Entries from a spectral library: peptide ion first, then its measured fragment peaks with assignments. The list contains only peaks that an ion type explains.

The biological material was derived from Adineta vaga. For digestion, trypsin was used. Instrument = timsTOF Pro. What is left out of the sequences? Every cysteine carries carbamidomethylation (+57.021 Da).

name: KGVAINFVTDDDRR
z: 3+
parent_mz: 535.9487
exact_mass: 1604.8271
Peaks
281.142 / 6 <y4^2+>
331.222 / 9 <y2>
356.231 / 7 <b4>
452.284 / 7 <b5-NH3>
503.236 / 6 <y8-H2O^2+>
512.248 / 15 <y8^2+>
530.275 / 23 <p-NH3^3+>
530.610 / 25 <p-NH3^3+ isotope>
561.272 / 14 <y4>
569.268 / 11 <y9^2+>
625.809 / 25 <y10^2+>
661.332 / 52 <y11^2+>
710.864 / 23 <y12^2+>
730.435 / 7 <b7>
739.374 / 100 <y13^2+>
760.317 / 19 <y6-NH3>
777.341 / 6 <y6>
859.397 / 8 <y7-NH3>
1023.487 / 8 <y8>
P(correct): 0.99

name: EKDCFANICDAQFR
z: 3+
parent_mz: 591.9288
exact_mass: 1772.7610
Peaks
398.672 / 7 <y6^2+>
424.174 / 6 <b7-H2O^2+>
450.249 / 7 <y3>
493.188 / 5 <CFAN internal>
521.285 / 25 <y4>
533.201 / 4 <b4>
636.313 / 77 <y5>
662.261 / 24 <b5-H2O>
680.276 / 6 <b5>
751.305 / 22 <b6>
796.339 / 100 <y6>
848.332 / 7 <b7-NH3>
865.350 / 26 <b7>
909.431 / 12 <y7>
960.428 / 5 <b8-H2O>
961.423 / 6 <b8-NH3>
978.448 / 4 <b8>
P(correct): 0.99

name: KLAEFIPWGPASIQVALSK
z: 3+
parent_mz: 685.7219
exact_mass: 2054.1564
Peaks
418.272 / 14 <y4>
507.306 / 38 <y10^2+>
527.305 / 19 <y11-NH3^2+>
571.325 / 11 <b5-H2O>
572.310 / 9 <b5-NH3>
645.393 / 17 <y6>
677.378 / 39 <y13^2+>
702.420 / 100 <b6>
758.467 / 10 <y7>
799.474 / 10 <b7>
845.513 / 38 <y8>
916.553 / 15 <y9>
917.554 / 17 <y9 isotope>
985.542 / 39 <b8>
1013.589 / 19 <y10>
1042.570 / 34 <b9>
1070.622 / 12 <y11>
P(correct): 0.90